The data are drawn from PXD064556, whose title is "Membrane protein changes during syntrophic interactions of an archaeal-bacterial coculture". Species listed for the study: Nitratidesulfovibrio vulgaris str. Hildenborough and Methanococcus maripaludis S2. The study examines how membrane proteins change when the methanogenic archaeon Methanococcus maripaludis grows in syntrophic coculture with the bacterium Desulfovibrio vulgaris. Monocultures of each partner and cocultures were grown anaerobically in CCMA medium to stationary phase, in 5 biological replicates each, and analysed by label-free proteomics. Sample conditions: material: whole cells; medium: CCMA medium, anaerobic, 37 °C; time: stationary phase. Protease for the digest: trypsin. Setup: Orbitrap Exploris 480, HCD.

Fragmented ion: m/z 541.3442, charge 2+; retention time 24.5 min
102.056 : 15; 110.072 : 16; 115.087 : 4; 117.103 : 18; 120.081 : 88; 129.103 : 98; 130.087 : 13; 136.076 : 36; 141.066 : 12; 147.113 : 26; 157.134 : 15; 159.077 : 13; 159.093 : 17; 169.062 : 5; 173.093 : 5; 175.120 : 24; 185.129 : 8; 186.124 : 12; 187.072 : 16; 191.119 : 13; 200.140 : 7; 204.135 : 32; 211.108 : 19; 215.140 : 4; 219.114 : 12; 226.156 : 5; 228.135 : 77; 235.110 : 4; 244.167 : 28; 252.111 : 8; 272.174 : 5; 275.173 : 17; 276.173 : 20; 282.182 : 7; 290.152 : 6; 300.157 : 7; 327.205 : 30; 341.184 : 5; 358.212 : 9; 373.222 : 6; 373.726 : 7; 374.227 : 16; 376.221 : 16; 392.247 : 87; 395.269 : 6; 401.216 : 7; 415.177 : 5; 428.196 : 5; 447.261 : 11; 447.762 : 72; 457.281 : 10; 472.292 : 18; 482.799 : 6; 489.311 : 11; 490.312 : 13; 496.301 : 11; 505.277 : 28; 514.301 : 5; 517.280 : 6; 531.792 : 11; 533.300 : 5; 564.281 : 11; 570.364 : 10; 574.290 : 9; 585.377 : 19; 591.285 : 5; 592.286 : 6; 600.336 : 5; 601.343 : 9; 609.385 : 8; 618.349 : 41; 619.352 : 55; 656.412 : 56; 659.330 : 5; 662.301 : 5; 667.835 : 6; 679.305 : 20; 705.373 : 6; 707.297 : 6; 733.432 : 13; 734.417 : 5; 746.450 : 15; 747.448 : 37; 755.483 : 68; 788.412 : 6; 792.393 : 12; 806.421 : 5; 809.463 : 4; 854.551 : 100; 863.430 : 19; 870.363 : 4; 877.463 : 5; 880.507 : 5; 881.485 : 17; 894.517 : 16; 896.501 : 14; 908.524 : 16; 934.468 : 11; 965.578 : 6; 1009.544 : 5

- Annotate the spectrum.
  y1 at 175.120, a2 at 200.140, b2-NH3 at 211.108, b2 at 228.135, y2 at 272.174, b3 at 327.205, y3 at 373.222, y4 at 472.292, y9-H2O++ at 482.799, y5 at 585.377, y6 at 656.412, y7 at 755.483, y8 at 854.551, y9-NH3 at 965.578

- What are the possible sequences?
  1. VQVVAIVTPR, probability 99%
Probably co-isolated: FAALDEYPR, charge 2, m/z 541.27; its peaks: b2 at 219.114, b3 at 290.152, y4 at 564.281, y5 at 679.305, y6 at 792.393, y7 at 863.430, y8 at 934.468